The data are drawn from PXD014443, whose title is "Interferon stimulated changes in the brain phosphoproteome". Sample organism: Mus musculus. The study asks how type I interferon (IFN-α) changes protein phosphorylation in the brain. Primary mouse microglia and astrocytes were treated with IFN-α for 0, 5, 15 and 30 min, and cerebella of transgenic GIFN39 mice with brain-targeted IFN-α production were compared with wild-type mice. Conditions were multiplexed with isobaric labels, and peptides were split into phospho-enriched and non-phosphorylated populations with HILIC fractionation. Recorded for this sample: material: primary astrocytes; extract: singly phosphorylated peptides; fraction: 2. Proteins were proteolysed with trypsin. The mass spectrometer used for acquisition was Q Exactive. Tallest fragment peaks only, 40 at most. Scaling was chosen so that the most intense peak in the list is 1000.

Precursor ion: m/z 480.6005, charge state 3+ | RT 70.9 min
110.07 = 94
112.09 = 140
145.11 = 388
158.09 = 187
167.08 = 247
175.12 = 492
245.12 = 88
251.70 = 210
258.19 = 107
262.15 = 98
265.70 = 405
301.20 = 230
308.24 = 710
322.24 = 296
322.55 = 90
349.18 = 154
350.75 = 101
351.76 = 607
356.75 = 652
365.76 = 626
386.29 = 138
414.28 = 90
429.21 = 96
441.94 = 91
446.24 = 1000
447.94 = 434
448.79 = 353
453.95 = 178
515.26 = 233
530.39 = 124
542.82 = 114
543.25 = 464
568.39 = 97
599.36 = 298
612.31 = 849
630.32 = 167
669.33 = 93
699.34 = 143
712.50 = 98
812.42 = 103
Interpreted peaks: y1 +R = 175.12, y2 +S = 262.15, y3 +S = 349.18, y4 +P = 446.24, b1 +[iTRAQ4plex]-L = 258.19, b2 +K[iTRAQ4plex] = 530.39, b2^2 = 265.70, b3^2 +L = 322.24, b4^2 +S = 365.76, b5^2 +P = 414.28, y1-NH3 = 158.09, y2-NH3 = 245.12, y4-NH3 = 429.21, y5-H3PO4 = 515.26, y6-H3PO4 = 612.31, y7-H3PO4 = 699.34, y8-H3PO4 = 812.42, y9-H3PO4^2 = 542.82, b4-H2O = 712.50, b4-H2O^2 = 356.75, b6-H3PO4^2 = 448.79, precursor-H3PO4^3 = 447.94, K[iTRAQ4plex]L internal = 386.29, imm R-NH3 = 112.09, cleaved tag = 145.11
Sequence: [iTRAQ4plex]-LK[iTRAQ4plex]LSPS[Phospho]PSSR [85%] or [iTRAQ4plex]-LK[iTRAQ4plex]LS[Phospho]PSPSSR [15%]
The doubt is over which residue is modified.
Modifications: an iTRAQ 4-plex tag on the N-terminus, an iTRAQ 4-plex tag on K2 and phosphorylation on S6; Monoisotopic mass: 1438.7789 Da; Precursor mass error: +0.6 ppm; Intensity explained: 67%; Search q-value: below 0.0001; Observed mass: 1438.780 Da; Residues the ladder does not order: none